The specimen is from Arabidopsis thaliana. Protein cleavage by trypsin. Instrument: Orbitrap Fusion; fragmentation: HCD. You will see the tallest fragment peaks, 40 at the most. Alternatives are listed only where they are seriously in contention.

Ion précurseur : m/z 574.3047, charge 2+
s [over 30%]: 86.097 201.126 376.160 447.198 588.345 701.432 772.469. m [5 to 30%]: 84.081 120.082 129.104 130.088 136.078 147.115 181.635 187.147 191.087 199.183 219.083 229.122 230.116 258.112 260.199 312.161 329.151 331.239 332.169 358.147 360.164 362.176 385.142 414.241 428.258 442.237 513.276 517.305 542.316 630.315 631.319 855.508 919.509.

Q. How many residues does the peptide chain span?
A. Residue count: 11.

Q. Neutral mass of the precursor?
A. The m/z less the proton mass (1.00728), all multiplied by 2, is 1146.595 Da.

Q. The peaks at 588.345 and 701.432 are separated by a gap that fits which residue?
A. The interval measures 113.087 and matches leucine or isoleucine (L/I), residue mass 113.084.

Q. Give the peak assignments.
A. imm(K-NH3) (84.081); imm(L/I) (86.097); y1-H2O (129.104); y1-NH3 (130.088); y1 (147.115); internal M[Oxidation]A-CO (191.087); a2 (201.126); internal M[Oxidation]A (219.083); b2 (229.122); internal AGE (258.112); y2 (260.199); b3-CH4SO (312.161); internal AGEA (329.151); y3 (331.239); internal LM[Oxidation]A (332.169); b3-H2O (358.147); b3 (376.160); b4 (447.198); y5 (517.305); precursor-CH4SO^2+ (542.316); y6 (588.345); b6 (631.319); y7 (701.432); y8 (772.469); y9-CH4SO (855.508); y9 (919.509)

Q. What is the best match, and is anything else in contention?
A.
1. DLM[Oxidation]AIAGEALK (99%)

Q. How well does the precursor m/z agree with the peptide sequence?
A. The error is -0.5 ppm relative to the theoretical m/z of 574.3050.

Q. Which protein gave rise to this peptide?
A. 3-ketoacyl-CoA synthase 17 (KCS17, O65677), residues 325 to 335 (not unique: other genes encoding it, 7).

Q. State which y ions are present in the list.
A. y1, y2, y3, y5, y6, y7, y8 and y9.